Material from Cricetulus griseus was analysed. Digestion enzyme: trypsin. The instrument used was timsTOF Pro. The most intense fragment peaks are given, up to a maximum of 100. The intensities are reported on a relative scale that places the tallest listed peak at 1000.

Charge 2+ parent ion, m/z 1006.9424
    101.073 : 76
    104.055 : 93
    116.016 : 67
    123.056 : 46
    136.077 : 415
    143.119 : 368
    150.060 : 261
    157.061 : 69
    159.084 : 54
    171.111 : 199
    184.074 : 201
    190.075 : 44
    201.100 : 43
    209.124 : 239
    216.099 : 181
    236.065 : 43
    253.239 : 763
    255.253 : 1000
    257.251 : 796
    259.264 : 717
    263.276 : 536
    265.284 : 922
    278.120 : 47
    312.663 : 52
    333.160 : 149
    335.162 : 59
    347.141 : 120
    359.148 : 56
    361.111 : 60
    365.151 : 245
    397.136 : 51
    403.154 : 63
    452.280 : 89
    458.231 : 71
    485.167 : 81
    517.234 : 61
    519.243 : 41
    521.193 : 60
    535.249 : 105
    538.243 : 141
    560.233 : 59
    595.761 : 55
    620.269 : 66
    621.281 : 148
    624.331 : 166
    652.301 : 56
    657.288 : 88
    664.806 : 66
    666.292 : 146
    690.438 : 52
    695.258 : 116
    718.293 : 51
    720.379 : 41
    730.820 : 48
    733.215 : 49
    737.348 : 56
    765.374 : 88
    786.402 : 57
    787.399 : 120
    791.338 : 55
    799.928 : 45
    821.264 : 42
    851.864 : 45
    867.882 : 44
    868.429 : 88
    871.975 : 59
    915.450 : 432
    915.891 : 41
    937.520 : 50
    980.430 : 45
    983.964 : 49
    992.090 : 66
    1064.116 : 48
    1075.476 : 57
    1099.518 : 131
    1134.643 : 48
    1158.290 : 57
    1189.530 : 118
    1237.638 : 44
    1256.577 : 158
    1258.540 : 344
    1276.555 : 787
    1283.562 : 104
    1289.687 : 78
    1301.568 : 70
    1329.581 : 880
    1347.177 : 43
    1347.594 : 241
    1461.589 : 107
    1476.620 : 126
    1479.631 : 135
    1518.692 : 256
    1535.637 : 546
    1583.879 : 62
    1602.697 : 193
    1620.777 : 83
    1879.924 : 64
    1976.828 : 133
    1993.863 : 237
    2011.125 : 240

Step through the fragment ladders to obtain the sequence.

Neutral mass 2011.870 Da (precursor m/z 1006.9424, 2+).

Here is the y series, read from the C-terminus and starting from water plus a proton (19.018):
y1 150.060: +131.042 = M
y2 278.120: +128.060 = Q
y3 365.151: +87.031 = S
y5 535.249: +170.098 = a mass that would fit A + V, or G + L/I
y6 666.292: +131.043 = M
From the end of the y ladder to the whole peptide (MH+): 1346.59 = a stretch that the mass alone does not identify

The b ions, taken from the N-terminus, build up from a proton (1.007):
b1 452.280: +451.273 = F with the terminal +304.21
b3 624.331: +172.051 = a mass that would fit D + G
b4 787.399: +163.068 = Y
b5 915.450: +128.051 = Q
b6 1075.476: +160.026 = C(+57.02)
b7 1189.530: +114.054 = N
b8 1276.555: +87.025 = S
b9 1347.594: +71.039 = A
b11 1535.637: +188.043 = a mass that would fit G + M

b 1535.637 plus y 535.249 differs from the neutral mass plus two protons by 57.00 = G
b 1535.637 plus y 365.151 differs from the neutral mass plus two protons by 113.10 = L/I

These singly charged ions give only part of the sequence: [+304.2071]-F<gap 172.051>YQC[+57.0215]NSAMGLSQM. L = Leu or Ile.

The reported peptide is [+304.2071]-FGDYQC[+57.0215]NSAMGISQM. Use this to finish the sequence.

- GD: calculated 172.048, observed 172.051
Calculated mass 2011.876 Da; observed 2011.870 Da.

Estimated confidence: almost certain, 99%
Fragment annotation: 150.060 is y1, 278.120 is y2, 365.151 is y3, 535.249 is y5, 666.292 is y6, 452.280 is b1, 624.331 is b3, 787.399 is b4, 915.450 is b5, 1075.476 is b6, 1189.530 is b7, 1276.555 is b8, 1347.594 is b9, 1535.637 is b11, 347.141 is y3-H2O, 517.234 is y5-H2O, 1258.540 is b8-H2O, 1329.581 is b9-H2O, 1461.589 is b10-NH3, 104.055 is immonium M, 136.077 is immonium Y